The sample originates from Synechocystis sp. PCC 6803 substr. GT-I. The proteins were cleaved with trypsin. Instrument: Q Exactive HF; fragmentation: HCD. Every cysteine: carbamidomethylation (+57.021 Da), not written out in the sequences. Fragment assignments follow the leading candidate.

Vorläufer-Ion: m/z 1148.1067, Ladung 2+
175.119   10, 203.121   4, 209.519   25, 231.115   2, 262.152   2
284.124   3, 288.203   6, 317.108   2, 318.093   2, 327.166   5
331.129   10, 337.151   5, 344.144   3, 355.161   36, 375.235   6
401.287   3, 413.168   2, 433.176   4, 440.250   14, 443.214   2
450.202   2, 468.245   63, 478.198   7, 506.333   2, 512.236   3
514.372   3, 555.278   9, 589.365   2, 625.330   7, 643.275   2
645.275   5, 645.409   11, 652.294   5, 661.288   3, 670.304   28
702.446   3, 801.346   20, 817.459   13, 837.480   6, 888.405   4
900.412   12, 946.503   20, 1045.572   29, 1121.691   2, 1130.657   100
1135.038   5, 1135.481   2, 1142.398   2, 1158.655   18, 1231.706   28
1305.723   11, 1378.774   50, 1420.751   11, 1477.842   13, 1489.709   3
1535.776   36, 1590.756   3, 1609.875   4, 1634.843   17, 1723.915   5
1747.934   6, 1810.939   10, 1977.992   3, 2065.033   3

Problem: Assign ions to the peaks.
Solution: 175.119 y1 +R; 262.152 y2 +S; 375.235 y3 +I; 625.330 y5 +SY; 837.480 y7 +LV; 1130.657 y10 +PPV; 1231.706 y11 +T; 1378.774 y12 +F; 1477.842 y13 +V; 1723.915 y15 +DM; 1810.939 y16 +S; 284.124 b3-NH3; 355.161 b4-NH3; 468.245 b5-NH3; 555.278 b6-NH3; 670.304 b7-NH3; 801.346 b8-NH3; 900.412 b9-NH3; 203.121 int. MV-CO; 231.115 int. MV; 433.176 int. SDMV; 506.333 int. PPVLV

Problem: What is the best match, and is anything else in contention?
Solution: QATAISDMVFTPPVLVSYISR
Confidence: 99%

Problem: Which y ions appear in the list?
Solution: y1, y2, y3, y5, y7, y10, y11, y12, y13, y15 and y16.

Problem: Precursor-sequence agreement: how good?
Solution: Theory gives m/z 1148.1063; the error is then +0.3 ppm.

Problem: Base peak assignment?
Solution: m/z 1130.657 is labelled y10, which refers to the last 10 residues (PPVLVSYISR), charge 1+.